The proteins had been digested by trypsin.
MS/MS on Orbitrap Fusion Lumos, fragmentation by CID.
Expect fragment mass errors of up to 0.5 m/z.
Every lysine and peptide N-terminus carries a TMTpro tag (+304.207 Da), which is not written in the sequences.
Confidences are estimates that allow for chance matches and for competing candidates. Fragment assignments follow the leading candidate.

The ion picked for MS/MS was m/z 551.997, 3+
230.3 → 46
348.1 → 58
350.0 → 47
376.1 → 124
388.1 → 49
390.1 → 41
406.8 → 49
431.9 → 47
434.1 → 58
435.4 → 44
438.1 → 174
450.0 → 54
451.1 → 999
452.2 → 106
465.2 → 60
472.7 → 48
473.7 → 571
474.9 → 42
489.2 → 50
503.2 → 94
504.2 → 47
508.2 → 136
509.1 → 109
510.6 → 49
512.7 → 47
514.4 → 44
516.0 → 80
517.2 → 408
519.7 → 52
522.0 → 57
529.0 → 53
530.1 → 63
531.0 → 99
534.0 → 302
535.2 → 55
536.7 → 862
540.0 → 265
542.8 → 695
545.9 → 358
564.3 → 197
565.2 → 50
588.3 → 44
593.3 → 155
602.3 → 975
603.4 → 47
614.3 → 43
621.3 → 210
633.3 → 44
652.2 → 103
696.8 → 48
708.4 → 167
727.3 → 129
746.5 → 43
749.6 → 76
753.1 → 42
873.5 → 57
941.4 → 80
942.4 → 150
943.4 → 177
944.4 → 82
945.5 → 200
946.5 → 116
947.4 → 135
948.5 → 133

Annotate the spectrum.
y1 +K at 451.1 | y2 +L at 564.3 | y3 +G at 621.3 | y4 +S at 708.4 | y5²⁺ +A at 390.1 | b3 +QIS at 633.3 | b5²⁺ +NQ at 438.1 | b6²⁺ +A at 473.7 | b7²⁺ +S at 517.2 | b9²⁺ +GL at 602.3 | b7-H2O²⁺ at 508.2 | b8-H2O²⁺ at 536.7 | b9-H2O²⁺ at 593.3 | y1 iso1 at 452.2 | y2 iso1 at 565.2

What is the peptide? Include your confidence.
QISNQASGLK
Estimated confidence: secure, 99%
Other possibilities: none

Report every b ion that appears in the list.
b3, b5, b6, b7 and b9.

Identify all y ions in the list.
y1, y2, y3, y4 and y5.

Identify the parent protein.
KAT8 regulatory NSL complex subunit 3 (KANSL3, Q9P2N6), residues 847 to 856.

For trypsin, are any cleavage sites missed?
Missed sites: 0.